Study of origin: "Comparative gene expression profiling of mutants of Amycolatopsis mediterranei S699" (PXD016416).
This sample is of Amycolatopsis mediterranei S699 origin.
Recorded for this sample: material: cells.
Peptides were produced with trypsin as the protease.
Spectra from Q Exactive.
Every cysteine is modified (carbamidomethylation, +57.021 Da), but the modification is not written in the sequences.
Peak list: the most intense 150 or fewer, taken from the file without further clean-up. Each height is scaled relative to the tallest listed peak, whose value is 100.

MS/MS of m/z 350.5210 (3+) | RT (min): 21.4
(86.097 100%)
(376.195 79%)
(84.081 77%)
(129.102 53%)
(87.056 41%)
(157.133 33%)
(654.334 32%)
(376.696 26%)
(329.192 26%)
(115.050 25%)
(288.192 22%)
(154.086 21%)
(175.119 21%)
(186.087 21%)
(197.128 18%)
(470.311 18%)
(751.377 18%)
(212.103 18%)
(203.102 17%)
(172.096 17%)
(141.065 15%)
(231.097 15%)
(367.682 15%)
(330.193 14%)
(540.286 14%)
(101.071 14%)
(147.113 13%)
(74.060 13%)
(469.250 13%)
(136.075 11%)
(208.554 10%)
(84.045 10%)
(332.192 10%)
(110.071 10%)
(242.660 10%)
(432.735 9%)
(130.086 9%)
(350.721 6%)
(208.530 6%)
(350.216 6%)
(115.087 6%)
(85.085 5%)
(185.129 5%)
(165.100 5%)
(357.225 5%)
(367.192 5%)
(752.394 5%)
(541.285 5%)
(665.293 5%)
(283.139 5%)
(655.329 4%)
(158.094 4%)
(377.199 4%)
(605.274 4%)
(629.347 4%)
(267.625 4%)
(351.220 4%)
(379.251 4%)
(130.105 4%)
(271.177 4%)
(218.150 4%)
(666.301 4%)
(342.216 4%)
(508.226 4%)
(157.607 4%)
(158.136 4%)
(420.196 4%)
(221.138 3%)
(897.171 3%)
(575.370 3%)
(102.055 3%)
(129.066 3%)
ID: GGALPNAHNAK
Certainty: 0.99
PTMs: none | Mass error: -0.2 ppm | Intensity explained: 67% | Backbone bonds with an ion: 9 of 10 | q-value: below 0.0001 | Source protein: ATPase (RAM_08705, A0A9R0NTD4) | Species: Amycolatopsis mediterranei | Precursor neutral mass: 1048.541 Da
Labelled peaks:
  86.097 Imm-L/I
  376.195 y7 2+
  84.081 Imm-K-NH3
  129.102 y1-H2O
  87.056 a2
  157.133 AL-CO internal
  654.334 y6
  376.696 y7 2+ 13C
  115.050 b2
  186.087 b3
  751.377 y7
  212.103 PN internal
  367.682 y7-NH3 2+
  540.286 y5
  101.071 GA-CO internal
  147.113 y1
  74.060 y1 2+
  469.250 y4
  332.192 y3
  110.071 Imm-H
  432.735 y8 2+
  130.086 y1-NH3
  85.085 Imm-K-NH3 13C
  185.129 AL internal
  541.285 y5 13C
  283.139 PNA internal
  158.094 a3
  377.199 y7 2+ 13C2
  605.274 PNAHNA internal
  130.105 y1-H2O 13C
  218.150 y2
  158.136 AL-CO internal 13C
  420.196 PNAH internal
  129.066 GA internal